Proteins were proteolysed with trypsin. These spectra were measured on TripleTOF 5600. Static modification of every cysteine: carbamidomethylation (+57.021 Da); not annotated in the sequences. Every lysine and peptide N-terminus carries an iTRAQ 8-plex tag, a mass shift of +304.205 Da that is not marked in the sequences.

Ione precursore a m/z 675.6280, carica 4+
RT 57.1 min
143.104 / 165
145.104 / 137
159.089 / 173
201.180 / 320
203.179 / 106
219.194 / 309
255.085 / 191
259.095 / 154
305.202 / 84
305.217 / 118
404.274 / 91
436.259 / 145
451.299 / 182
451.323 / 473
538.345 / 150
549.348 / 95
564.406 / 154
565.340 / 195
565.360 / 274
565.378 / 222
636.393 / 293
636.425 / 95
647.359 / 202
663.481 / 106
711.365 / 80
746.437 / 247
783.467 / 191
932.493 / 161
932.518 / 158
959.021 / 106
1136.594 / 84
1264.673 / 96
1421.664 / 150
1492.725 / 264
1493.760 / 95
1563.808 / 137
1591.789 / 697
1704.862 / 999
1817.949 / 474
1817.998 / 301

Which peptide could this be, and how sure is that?
MLN[+0.9840]EDELRDAVLLVFANK
Probability: 0.85

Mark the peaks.
* 1704.862 = b12
* 1591.789 = b11
* 1817.949 = b13
* 451.323 = y1
* 636.393 = y3
* 565.360 = y2
* 1492.725 = b10
* 783.467 = y4
* 1421.664 = b9
* 436.259 = b1
* 959.021 = b14²⁺

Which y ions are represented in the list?
y1, y2, y3 and y4.